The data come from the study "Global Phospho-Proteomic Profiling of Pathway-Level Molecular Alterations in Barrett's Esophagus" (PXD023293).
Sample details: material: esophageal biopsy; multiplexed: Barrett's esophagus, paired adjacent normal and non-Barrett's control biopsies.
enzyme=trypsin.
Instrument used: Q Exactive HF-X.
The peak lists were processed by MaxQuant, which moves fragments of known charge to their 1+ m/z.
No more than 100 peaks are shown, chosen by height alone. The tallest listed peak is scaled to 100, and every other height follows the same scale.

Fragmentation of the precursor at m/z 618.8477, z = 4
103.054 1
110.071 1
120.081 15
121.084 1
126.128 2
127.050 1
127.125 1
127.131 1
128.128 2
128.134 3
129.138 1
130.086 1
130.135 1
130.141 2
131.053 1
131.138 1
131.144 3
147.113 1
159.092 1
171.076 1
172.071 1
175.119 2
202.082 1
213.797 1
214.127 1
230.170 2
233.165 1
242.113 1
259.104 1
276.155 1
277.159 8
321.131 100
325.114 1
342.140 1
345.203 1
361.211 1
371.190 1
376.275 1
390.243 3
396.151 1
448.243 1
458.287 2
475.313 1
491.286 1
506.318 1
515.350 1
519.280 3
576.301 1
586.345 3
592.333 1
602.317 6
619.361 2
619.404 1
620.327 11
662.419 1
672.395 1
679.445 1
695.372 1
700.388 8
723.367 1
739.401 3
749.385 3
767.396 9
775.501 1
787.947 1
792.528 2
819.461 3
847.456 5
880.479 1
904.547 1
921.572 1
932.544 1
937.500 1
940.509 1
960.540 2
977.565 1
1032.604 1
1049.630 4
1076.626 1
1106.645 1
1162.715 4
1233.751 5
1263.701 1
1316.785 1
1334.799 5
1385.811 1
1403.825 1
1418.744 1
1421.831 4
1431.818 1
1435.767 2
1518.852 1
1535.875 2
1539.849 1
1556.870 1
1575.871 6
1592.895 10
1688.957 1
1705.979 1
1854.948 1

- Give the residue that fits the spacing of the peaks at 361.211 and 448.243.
  The gap equals 87.032 and corresponds to serine (S), which has a residue mass of 87.032.

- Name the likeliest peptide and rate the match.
  [TMT6plex]-MSATFIGNSTAIQELFK[TMT6plex]R
Certainty: 90%
Close rivals: [TMT6plex]-MASTFIGNSTAIQELFK[TMT6plex]R (prob. 5%)
The evidence is split between these peptides.

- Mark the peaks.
  imm(F) 120.081; imm(F) M+1 121.084; reporter ion 126.128; reporter ion 127.125; reporter ion 127.131; reporter ion 128.128; reporter ion 128.134; reporter ion 129.138; reporter ion 130.135; reporter ion 130.141; reporter ion 131.138; reporter ion 131.144; y1 175.119; tag ion 230.170; int(GNS) 259.104; b1 361.211; int(IQE) 371.190; b2 448.243; a3 491.286; y2-NH3 515.350; b3 519.280; b4-H2O 602.317; y3-NH3 662.419; y3 679.445; a5 739.401; b5-H2O 749.385; b5 767.396; y4-NH3 775.501; y12-H2O^2 787.947; y4 792.528; b6 880.479; y5-NH3 904.547; y5 921.572; b7 937.500; y6-NH3 1032.604; y6 1049.630; y7 1162.715; y8 1233.751; y9-H2O 1316.785; y9 1334.799; y10-H2O 1403.825; y10 1421.831; y11-NH3 1518.852; y11 1535.875; y12-NH3 1575.871; y12 1592.895; y13-NH3 1688.957; y13 1705.979